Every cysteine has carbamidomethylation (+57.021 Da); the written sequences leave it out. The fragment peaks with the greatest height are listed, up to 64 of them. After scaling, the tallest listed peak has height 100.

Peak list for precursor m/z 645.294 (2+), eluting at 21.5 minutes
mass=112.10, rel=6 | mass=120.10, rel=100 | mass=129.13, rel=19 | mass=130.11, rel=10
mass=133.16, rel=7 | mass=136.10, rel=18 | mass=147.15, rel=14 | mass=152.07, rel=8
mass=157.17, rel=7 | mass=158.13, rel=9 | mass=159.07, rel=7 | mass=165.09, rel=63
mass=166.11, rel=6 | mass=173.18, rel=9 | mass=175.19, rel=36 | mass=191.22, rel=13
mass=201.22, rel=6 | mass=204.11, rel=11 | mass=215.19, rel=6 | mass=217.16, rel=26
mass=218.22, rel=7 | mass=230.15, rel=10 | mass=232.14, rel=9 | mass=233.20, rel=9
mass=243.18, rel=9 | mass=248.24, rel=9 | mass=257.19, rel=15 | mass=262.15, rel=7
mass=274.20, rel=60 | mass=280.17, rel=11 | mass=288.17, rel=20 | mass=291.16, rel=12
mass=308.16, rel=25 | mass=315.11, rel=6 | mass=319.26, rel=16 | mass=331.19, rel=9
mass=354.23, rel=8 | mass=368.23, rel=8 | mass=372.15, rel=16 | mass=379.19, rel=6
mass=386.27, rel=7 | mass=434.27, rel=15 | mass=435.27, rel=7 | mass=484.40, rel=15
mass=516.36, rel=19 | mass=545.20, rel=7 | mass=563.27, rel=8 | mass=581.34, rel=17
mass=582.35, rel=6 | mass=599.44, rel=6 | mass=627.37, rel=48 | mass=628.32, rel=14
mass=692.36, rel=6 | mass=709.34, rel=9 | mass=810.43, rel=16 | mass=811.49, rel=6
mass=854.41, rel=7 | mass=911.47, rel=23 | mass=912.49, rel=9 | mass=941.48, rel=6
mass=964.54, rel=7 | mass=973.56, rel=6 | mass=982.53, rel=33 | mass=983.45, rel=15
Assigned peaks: 147.15 y1 +K; 248.24 y2 +T; 319.26 y3 +A; 434.27 y4 +D; 581.34 y5 +F; 810.43 y7 +TQ; 911.47 y8 +T; 982.53 y9 +A; 308.16 b2 +FC; 379.19 b3 +A; 129.13 y1-H2O; 230.15 y2-H2O; 964.54 y9-H2O; 280.17 a2; 291.16 y5++ or b2-NH3; 709.34 y6 or b6; 582.35 y5 iso1; 811.49 y7 iso1; 912.49 y8 iso1; 983.45 y9 iso1
Top candidate: FCATTQFDATK
Est. probability: 99%
Runners-up: nothing close
Modified residues: only the fixed ones
Elemental formula: C56H84N14O19S
Explained intensity: 29%
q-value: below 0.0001
Protein match: N-acetyl-alpha-D-glucosaminyl-diphospho-ditrans,octacis-undecaprenol 4-epimerase (gnu, Q8X7P7)
Protein positions: 284-294
Stretches of unproven order: F1-C2, T5-Q6

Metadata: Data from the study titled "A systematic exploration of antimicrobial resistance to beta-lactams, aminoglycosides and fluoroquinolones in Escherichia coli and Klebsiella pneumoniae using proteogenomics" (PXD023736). Taxon: Escherichia coli. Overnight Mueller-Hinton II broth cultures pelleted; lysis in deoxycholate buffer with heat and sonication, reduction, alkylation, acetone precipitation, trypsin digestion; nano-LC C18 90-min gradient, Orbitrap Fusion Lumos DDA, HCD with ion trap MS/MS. The sample: material: cell pellet; medium: Mueller-Hinton II broth; time: overnight culture. The protease here was trypsin. MS instrument: Orbitrap Fusion Lumos | fragmentation: HCD. Fragments were measured at unit resolution, so match them within 0.5 m/z.